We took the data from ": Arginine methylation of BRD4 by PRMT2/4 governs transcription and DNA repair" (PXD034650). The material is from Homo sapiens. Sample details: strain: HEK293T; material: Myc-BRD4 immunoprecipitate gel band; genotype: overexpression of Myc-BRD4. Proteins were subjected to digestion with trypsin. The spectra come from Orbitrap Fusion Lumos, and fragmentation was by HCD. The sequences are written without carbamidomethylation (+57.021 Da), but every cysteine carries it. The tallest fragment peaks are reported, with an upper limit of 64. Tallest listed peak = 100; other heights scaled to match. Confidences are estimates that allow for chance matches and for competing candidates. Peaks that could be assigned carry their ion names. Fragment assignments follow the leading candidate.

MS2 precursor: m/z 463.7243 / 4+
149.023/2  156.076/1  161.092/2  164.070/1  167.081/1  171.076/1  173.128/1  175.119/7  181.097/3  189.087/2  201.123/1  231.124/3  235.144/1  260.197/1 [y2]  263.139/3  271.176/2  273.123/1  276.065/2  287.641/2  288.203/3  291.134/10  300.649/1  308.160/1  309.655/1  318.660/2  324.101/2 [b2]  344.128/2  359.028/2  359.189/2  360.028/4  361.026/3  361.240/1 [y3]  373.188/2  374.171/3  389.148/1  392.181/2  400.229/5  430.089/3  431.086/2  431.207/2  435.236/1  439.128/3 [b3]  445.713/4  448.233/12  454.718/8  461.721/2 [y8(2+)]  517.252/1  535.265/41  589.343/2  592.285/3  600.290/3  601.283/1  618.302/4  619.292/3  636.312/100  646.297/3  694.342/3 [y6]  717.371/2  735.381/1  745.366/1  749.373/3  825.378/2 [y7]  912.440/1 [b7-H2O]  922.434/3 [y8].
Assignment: YCDIIKHPMDMSTIK
Confidence: 80%
Also possible: none found
Neutral mass: 1850.868 Da